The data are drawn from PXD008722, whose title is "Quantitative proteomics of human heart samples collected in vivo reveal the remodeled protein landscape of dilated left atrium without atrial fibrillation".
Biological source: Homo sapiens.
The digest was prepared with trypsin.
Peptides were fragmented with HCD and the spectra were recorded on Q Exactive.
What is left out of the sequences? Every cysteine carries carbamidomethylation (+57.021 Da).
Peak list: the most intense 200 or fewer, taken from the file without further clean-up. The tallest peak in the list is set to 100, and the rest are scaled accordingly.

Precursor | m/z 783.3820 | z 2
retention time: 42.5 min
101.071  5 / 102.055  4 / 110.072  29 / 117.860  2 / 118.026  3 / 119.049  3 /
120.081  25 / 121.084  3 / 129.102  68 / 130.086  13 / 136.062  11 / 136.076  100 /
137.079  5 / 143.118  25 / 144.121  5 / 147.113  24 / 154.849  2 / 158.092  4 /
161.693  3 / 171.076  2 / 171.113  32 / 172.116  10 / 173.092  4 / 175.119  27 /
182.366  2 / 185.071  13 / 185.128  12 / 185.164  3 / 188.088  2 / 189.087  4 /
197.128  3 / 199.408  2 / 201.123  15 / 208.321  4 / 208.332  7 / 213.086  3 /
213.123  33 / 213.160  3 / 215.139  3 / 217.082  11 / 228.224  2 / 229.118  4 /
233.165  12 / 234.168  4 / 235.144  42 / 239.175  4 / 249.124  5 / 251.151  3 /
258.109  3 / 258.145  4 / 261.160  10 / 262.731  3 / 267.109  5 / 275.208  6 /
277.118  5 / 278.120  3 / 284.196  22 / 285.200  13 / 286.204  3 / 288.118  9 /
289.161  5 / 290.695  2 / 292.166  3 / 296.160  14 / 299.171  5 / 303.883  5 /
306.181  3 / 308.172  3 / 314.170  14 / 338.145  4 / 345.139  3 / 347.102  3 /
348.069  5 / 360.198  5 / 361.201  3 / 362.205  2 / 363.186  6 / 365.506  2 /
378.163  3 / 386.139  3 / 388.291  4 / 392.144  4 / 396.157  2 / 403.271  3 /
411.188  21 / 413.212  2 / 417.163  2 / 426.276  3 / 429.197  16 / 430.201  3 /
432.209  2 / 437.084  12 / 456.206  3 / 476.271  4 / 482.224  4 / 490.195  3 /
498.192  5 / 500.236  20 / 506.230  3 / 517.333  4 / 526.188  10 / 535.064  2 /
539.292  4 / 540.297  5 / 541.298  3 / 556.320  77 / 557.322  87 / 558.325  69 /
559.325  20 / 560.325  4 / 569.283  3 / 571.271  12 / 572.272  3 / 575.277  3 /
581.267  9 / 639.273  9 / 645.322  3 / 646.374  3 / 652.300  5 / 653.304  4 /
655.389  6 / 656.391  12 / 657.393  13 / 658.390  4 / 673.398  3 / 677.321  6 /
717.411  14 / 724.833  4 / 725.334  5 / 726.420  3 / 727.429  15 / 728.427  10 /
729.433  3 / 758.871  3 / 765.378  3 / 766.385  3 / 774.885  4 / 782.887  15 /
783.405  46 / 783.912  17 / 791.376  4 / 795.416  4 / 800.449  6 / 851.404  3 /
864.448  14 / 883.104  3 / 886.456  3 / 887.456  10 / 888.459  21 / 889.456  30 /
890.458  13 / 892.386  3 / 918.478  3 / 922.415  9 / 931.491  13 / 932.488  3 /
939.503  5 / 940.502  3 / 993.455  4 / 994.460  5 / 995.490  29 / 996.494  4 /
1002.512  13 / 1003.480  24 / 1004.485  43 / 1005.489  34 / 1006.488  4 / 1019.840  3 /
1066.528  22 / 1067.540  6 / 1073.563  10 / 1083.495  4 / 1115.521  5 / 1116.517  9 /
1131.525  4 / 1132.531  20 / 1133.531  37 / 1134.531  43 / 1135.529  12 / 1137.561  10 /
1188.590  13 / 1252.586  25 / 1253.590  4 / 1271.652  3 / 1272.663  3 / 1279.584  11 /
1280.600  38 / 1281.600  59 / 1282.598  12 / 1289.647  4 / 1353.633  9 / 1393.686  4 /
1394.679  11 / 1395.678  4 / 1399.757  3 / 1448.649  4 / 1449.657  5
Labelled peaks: imm(E) 102.055, y1-H2O 129.102, y1-NH3 130.086, y1 147.113, a2 185.128, b2 213.123, DAA internal 258.109, y2 275.208, TDA internal 288.118, b3-H2O 296.160, b3 314.170, y3 388.291, b4-H2O 411.188, b4 429.197, b4 isotope 430.201, b5-H2O 482.224, b5 500.236, y4 517.333, y10++ 569.283, b6 571.271, b6 isotope 572.272, y12-CH4SO++ 645.322, y5 646.374, y12++ 677.321, y6 717.411, y7-CH4SO 800.449, y7 864.448, y8-CH4SO 931.491, y8-CH4SO isotope 932.488, y8 995.490, y8 isotope 996.494, y9 1066.528, y9 isotope 1067.540, y10-CH4SO 1073.563, y10 1137.561, y11-CH4SO 1188.590, y11 1252.586, y11 isotope 1253.590, y12 1353.633
Candidate peptides:
1. [Formyl]-AITDAAMM[Oxidation]AEELKK: more likely than not